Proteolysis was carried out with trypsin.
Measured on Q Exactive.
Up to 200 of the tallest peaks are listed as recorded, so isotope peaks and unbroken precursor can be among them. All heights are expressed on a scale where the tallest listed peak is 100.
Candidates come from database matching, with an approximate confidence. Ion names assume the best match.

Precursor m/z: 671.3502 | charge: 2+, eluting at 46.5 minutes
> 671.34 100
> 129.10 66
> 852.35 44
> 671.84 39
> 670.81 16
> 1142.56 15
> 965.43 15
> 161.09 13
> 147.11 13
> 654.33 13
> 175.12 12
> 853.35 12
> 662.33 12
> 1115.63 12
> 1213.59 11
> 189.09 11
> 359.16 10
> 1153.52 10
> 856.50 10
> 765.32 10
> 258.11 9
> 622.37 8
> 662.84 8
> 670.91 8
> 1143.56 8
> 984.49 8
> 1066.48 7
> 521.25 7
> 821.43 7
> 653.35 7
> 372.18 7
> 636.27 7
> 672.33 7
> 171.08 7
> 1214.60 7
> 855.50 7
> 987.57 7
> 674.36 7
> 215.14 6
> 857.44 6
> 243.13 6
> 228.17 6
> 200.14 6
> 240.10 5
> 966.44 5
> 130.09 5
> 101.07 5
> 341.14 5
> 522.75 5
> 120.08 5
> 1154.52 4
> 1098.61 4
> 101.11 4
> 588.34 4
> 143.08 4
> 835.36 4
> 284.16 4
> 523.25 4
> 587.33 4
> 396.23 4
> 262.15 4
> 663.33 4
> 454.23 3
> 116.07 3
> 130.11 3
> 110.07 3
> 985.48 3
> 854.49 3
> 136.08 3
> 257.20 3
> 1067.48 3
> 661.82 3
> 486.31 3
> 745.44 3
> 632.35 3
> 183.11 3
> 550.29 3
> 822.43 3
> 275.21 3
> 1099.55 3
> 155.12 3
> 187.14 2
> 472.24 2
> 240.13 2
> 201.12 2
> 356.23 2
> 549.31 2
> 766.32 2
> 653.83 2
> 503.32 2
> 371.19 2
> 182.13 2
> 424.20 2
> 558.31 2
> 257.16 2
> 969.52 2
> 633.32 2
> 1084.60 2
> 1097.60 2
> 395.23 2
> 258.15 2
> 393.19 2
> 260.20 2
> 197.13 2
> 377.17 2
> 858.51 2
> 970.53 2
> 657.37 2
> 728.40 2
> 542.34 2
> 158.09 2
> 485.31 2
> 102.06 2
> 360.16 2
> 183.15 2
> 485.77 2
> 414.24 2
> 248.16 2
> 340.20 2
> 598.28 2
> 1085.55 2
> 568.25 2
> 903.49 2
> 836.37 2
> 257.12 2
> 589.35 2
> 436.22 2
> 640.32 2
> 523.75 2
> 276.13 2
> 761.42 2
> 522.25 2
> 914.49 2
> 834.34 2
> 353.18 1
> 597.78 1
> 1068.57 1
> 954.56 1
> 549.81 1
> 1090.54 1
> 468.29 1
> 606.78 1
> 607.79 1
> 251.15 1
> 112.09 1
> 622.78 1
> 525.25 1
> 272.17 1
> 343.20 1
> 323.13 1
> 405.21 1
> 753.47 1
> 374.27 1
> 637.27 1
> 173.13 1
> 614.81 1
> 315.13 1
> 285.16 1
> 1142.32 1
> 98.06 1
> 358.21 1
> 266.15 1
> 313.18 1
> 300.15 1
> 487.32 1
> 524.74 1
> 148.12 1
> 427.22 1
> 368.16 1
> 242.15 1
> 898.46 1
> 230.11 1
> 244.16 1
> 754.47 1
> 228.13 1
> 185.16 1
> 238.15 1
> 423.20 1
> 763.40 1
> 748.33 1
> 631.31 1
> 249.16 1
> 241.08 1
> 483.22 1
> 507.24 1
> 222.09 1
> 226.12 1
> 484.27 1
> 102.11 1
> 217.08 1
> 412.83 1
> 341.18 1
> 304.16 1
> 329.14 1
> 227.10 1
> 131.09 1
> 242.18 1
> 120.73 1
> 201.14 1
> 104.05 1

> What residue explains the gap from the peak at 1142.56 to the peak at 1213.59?
Subtraction gives 71.03, which matches the residue mass of alanine (A) (71.04).

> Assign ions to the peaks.
y1 +R 175.12, y5 587.33, y6 +S 674.36, y7 +F 821.43, y8 +Y 984.49, y10 +GT 1142.56, y11 +A 1213.59, b2 +KA 200.14, b3 +G 257.16, b4 +T 358.21, y1-NH3 158.09, b2-H2O 182.13, b2-NH3 183.11, b3-NH3 240.13, b4-H2O 340.20, b4-NH3 341.18, a1 101.11, p++ 671.34, Imm-Q 101.07, Imm-R-NH3 112.09, Imm-F 120.08, Imm-Y 136.08, a1 isotope 102.11, b2 isotope 201.14, p++ isotope 671.84, y7 isotope 822.43, y10 isotope 1143.56, y11 isotope 1214.60

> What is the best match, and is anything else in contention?
KAGTYFSNQAVR
Match probability: 0.99
Probably co-isolated: TSSTLSEDQMSR [z=2] - b2 189.09, y2 262.15, b4 377.17, y3 393.19, y4 521.25, y5 636.27, y6 765.32, y7 852.35, y8 965.43, y9 1066.48, y10 1153.52